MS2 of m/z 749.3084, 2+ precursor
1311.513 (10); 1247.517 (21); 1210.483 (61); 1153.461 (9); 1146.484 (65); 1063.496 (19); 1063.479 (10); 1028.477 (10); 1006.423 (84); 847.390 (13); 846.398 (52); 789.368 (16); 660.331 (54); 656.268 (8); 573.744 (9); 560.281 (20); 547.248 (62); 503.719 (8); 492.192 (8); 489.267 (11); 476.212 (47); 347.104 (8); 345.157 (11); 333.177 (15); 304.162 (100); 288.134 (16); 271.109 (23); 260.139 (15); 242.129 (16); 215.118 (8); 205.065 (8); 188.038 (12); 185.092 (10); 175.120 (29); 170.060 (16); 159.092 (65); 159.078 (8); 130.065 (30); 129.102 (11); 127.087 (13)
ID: WTGM[Oxidation]C[Carbamidomethyl]GELAGDER, very high
PTMs: oxidation on M4 and carbamidomethylation on C5
Elemental formula: C60H92N18O23S2
Calculated monoisotopic mass: 1496.6024 Da
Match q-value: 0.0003
Residues the ladder does not order: G10-D11
Ion assignments: internal TG 159.078; imm. W 159.092; y1 175.120; internal GM[Oxidation] 205.065; a2 260.139; b2 288.134; y2 304.162; b3 345.157; internal C[Carbamidomethyl]GE 347.104; y4 476.212; b4 492.192; y9^2+ 503.719; y5 547.248; y12^2+ 656.268; y6 660.331; y7 789.368; y8 846.398; y9 1006.423; y11-CH4SO 1146.484; y10 1153.461; y11 1210.483; y12 1311.513

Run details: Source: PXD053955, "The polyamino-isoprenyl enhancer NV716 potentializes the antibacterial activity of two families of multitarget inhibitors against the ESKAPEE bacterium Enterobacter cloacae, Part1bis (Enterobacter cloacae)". The material is from Enterobacter cloacae. Recorded for this sample: strain: ATCC 23355; material: cell lysate; extract: streptavidin enrichment of click-labelled proteins. Digestion was done with trypsin. Instrument = Q Exactive Plus. Peaks come from MaxQuant's processed lists, in which most multiply charged fragments are given as 1+.